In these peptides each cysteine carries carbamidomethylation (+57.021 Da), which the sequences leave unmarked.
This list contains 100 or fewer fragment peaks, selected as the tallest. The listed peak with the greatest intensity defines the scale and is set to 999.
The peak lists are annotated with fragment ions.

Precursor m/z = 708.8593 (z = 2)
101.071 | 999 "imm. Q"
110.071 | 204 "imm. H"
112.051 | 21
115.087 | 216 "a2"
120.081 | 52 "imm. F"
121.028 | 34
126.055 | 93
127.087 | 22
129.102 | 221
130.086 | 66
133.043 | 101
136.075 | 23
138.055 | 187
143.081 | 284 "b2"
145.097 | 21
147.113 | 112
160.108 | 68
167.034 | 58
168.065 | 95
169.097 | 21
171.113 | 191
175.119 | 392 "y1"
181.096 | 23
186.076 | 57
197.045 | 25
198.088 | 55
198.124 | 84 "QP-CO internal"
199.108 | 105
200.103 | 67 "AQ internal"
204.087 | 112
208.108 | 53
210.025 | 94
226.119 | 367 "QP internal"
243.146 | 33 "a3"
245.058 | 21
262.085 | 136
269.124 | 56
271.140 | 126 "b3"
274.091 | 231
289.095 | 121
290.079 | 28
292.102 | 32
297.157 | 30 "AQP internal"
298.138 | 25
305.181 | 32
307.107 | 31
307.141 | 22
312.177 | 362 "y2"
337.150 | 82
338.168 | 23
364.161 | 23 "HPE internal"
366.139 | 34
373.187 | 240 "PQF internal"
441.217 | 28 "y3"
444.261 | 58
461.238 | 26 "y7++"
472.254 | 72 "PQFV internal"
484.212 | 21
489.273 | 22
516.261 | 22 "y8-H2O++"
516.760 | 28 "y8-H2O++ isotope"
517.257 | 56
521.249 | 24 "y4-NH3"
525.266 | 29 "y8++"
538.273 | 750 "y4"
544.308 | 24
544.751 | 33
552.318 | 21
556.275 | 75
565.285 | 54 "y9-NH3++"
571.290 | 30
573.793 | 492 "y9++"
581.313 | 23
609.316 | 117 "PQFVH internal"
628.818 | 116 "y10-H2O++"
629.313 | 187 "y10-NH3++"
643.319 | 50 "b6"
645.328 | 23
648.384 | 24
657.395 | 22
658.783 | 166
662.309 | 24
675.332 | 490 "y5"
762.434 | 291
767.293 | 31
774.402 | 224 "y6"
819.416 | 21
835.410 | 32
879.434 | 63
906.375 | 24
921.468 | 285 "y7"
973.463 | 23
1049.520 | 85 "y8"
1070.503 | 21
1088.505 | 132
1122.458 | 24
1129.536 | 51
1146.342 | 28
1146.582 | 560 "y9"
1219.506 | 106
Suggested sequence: AAQPQFVHPEHR
Confidence in the match: 99%
Other contenders: none close
Chemical formula: C63H93N21O17
Explained intensity: 63%
Bonds covered: 10 of 11
Source protein: Calsyntenin-1 (CLSTN1, O94985)
Location: 826-837
Taxon: Homo sapiens
Observed mass: 1415.704 Da

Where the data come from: Organism(s): Homo sapiens. Fragmentation was carried out by HCD.